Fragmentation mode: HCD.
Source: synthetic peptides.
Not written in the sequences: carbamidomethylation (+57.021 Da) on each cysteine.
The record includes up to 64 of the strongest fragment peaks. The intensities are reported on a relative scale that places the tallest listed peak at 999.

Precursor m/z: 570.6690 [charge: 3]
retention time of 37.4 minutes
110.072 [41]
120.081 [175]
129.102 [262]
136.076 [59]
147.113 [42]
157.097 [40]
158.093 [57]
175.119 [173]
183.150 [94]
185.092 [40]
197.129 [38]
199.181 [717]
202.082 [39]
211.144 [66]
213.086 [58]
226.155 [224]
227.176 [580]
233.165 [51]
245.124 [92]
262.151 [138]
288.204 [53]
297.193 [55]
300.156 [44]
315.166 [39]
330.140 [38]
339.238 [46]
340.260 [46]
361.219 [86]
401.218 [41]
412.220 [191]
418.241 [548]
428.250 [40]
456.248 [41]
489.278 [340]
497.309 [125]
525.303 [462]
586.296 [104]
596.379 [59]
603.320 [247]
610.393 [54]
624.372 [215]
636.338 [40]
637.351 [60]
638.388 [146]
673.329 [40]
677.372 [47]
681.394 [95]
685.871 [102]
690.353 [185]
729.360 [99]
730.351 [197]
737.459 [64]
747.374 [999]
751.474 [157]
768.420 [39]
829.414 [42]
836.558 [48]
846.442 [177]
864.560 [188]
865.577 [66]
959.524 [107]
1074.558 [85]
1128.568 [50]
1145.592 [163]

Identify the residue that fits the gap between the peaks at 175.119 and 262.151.
The peaks are 87.032 apart, matching serine (S) with residue mass 87.032.

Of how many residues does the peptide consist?
17 residues.

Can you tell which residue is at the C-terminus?
That is arginine (R).

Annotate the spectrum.
y8 at 747.374, a2 at 199.181, b2 at 227.176, y4 at 418.241, int PKADL at 525.303, y5 at 489.278, int VG-CO at 129.102, y6 at 603.320, int PK at 226.155, int PKADLV at 624.372, y8-NH3 at 730.351, int PKAD at 412.220, b8 at 864.560, y7 at 690.353, y9 at 846.442, y1 at 175.119, y12 at 1145.592, b7 at 751.474, y2 at 262.151, y10 at 959.524, y6-NH3 at 586.296, y14++ at 685.871, y8-H2O at 729.360, int LP-CO at 183.150, y2-NH3 at 245.124, y3 at 361.219, y11 at 1074.558, int LP at 211.144, y13++ at 637.351, y1-NH3 at 158.093, int PKA at 297.193, y12-NH3 at 1128.568, a8 at 836.558, int LPK at 339.238, b3 at 340.260, int ADL at 300.156, y9-NH3 at 829.414, y4-NH3 at 401.218, int KADL at 428.250, int VG at 157.097, y7-NH3 at 673.329, int SN at 202.082, int KAD at 315.166, int GSNA at 330.140

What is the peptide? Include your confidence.
LLLPKADLVGSNAGVSR [almost certain, 99%]

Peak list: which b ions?
b2, b3, b7 and b8.